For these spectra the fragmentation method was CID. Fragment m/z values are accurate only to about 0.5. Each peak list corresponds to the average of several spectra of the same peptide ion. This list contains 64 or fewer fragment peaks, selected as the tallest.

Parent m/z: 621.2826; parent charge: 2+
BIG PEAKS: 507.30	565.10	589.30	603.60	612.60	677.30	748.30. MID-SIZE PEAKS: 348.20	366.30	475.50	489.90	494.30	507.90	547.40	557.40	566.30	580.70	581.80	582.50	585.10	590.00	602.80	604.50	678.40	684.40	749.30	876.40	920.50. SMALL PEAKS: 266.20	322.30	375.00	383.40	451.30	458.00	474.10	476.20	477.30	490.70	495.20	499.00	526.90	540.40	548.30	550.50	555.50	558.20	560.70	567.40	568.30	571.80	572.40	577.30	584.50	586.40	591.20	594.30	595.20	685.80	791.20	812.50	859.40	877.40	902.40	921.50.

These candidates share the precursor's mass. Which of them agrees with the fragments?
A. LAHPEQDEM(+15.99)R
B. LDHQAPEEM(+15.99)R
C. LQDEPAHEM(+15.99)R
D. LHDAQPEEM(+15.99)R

LDHQAPEEM(+15.99)R, option B.

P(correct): 0.99
Annotated peaks: 322.30 y2, 348.20 b3-H2O, 366.30 b3, 451.30 y3, 476.20 b4-H2O, 494.30 b4, 495.20 b4 13C, 507.30 y8++, 565.10 y9++ or b5, 612.60 parent-H2O++, 677.30 y5, 678.40 y5 13C, 748.30 y6, 749.30 y6 13C, 859.40 y7-NH3, 876.40 y7, 877.40 y7 13C, 902.40 b8-H2O, 920.50 b8, 921.50 b8 13C